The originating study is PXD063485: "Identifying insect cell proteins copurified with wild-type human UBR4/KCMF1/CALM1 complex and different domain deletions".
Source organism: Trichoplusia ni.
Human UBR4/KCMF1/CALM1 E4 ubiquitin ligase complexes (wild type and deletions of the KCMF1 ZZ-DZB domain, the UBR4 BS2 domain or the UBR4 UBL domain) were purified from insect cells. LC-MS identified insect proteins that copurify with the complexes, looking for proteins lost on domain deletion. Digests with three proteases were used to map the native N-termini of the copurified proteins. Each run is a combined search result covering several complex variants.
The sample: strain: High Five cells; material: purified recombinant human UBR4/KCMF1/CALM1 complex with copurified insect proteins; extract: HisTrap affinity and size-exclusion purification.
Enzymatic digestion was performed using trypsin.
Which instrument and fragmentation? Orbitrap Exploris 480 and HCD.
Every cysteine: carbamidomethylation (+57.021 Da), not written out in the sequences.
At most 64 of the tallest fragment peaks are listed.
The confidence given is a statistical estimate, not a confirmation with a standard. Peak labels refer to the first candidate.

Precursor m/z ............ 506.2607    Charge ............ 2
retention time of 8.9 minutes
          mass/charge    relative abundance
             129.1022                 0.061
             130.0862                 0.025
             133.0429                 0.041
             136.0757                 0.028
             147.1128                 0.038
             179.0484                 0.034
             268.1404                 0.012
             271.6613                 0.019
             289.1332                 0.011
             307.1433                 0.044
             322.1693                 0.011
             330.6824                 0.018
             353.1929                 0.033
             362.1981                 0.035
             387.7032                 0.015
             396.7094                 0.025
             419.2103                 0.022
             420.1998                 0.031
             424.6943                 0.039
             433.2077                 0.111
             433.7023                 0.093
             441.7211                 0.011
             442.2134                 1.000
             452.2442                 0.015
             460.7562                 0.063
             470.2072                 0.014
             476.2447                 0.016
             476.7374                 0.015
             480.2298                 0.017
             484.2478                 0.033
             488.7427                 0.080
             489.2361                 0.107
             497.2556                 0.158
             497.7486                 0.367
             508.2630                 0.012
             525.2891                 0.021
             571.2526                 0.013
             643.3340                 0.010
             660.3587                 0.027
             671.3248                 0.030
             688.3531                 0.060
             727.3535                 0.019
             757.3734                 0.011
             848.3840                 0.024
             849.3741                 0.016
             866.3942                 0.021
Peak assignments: parent-NH3 2+ at 497.7486, parent-H2O 2+ at 497.2556, b6 2+ at 433.2077, y1-H2O at 129.1022, b5-NH3 at 688.3531, y2 at 307.1433, imm C(cam) at 133.0429, b6-NH3 2+ at 424.6943, y1 at 147.1128, b5 2+ at 353.1929, imm Y at 136.0757, y1-NH3 at 130.0862, b6-NH3 at 848.3840, b4-NH3 at 525.2891, y5 at 727.3535, b4 2+ at 271.6613, y3 at 470.2072, y4 at 571.2526, b2-NH3 at 268.1404, y2-H2O at 289.1332
Rank 1: QRRTYCK
Confidence: secure, 99%
PTMs: only the fixed ones
Precursor error: -1.1 ppm
Matched intensity: 39%
Bond coverage: 5 of 6
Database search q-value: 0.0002
Organism: Trichoplusia ni